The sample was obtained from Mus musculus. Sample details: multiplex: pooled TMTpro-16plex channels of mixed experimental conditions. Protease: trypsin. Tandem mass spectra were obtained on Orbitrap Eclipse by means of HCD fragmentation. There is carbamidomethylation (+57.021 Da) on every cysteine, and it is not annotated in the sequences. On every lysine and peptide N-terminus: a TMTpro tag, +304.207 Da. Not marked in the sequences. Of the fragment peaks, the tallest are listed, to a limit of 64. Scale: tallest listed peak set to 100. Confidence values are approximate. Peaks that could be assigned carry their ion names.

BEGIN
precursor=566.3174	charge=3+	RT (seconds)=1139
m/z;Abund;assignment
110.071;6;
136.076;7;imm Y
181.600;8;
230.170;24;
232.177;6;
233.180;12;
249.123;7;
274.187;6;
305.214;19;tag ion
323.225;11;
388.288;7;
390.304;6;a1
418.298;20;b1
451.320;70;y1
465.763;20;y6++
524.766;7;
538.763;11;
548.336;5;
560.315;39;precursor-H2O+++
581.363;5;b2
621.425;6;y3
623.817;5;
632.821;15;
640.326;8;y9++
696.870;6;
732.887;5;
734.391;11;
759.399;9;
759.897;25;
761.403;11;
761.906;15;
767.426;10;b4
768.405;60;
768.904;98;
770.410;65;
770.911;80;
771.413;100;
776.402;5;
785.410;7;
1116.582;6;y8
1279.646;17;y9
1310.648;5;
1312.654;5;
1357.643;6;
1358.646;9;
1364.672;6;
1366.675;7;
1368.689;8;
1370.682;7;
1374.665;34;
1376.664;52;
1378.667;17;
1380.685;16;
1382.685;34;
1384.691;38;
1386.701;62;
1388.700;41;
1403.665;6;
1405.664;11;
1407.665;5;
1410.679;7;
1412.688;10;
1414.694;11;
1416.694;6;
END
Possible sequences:
  IYGESAEAVK with a sodium ion in place of a proton (+21.982 Da); the site is not settled - fairly confident